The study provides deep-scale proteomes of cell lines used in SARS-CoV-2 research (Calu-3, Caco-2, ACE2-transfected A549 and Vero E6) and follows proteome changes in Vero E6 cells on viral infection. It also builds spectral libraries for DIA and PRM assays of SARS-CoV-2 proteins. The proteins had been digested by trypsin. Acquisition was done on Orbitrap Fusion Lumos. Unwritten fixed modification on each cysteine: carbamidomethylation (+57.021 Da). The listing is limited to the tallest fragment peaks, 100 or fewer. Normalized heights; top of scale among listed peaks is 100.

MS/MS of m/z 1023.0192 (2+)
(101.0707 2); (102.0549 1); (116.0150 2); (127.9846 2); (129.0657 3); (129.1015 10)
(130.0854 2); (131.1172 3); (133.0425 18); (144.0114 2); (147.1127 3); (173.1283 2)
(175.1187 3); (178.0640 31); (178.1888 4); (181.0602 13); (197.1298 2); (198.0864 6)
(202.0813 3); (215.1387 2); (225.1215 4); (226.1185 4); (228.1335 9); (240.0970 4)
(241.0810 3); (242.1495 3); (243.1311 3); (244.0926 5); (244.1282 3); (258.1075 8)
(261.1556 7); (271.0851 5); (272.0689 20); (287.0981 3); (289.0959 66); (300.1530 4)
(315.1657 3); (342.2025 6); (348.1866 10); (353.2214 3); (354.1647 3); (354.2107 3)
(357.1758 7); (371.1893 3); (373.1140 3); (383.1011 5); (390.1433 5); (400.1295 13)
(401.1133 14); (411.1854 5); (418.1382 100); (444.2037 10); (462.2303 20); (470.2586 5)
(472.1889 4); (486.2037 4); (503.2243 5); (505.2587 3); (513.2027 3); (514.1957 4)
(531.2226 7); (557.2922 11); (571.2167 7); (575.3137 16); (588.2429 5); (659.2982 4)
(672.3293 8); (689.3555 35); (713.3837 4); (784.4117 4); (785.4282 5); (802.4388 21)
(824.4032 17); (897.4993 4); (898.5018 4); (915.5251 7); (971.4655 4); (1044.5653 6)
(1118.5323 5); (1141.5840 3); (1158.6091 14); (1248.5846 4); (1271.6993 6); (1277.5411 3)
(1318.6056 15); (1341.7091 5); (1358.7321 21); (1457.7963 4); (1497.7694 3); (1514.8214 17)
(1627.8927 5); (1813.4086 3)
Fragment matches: y1 at 147.11 | y2 at 261.16 | y3 at 348.19 | y4 at 462.23 | y5 at 575.31 | y6 at 689.36 | y7 at 802.44 | y8 at 915.53 | y9 at 1044.57 | y10 at 1158.61 | y11 at 1271.70 | y12 at 1358.73 | y13 at 1457.80 | y14 at 1514.82 | y15 at 1627.89 | b2 at 289.10 | b3 at 418.14 | b4 at 531.22 | b5 at 588.24 | y1-H2O at 129.10 | y1-NH3 at 130.09 | y2-NH3 at 244.13 | y6-NH3 at 672.33 | y8-NH3 at 898.50 | y10-NH3 at 1141.58 | y12-NH3 at 1341.71 | b2-H2O at 271.09 | b2-NH3 at 272.07 | b3-H2O at 400.13 | b3-NH3 at 401.11 | b4-NH3 at 514.20 | b5-NH3 at 571.22 | a1 at 133.04 | a3 at 390.14 | a4 at 503.22 | internal-NS at 202.08 | internal-EI-CO at 215.14 | internal-EI-H2O at 225.12 | internal-LN at 228.13 | internal-QE-H2O at 240.10 | internal-EI at 243.13 | internal-NE at 244.09 | internal-QE at 258.11 | internal-EIG at 300.15 | internal-SLN at 315.17 | internal-LNE at 357.18 | internal-QEI at 371.19 | internal-LNEL at 470.26 | imm Q at 101.07 | imm E at 102.05
Interpretation: CQEIGVSLNELLNLNSNK
Est. probability: 0.99
Modifications: only the fixed ones | Formula: C85H145N25O31S | Precursor mass error: -1.0 ppm | Backbone bonds with an ion: 16 of 17 | Observed mass: 2044.024 Da | Residues the ladder does not order: C1-Q2